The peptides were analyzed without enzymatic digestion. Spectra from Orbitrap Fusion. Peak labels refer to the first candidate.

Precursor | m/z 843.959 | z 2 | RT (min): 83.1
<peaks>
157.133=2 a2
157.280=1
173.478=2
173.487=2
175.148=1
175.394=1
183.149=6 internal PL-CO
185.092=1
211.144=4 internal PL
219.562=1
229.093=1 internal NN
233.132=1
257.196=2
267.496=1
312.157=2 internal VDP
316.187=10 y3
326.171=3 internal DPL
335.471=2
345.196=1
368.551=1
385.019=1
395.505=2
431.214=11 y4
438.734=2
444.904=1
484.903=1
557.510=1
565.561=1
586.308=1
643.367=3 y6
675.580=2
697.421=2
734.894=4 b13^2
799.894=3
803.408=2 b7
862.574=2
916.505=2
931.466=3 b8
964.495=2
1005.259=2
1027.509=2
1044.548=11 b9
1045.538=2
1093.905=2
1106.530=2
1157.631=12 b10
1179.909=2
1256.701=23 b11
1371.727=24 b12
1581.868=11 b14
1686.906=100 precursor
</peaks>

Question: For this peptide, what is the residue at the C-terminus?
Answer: S (serine).

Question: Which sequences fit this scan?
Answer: ALNNFDKQIIVDPLS
Match confidence: very high, 99%

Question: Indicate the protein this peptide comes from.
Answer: Catenin alpha-1 (CTNNA1, P35221), residues 281 to 295.

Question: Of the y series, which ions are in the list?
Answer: y3, y4 and y6.

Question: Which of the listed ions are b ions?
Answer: b7, b8, b9, b10, b11, b12, b13 and b14.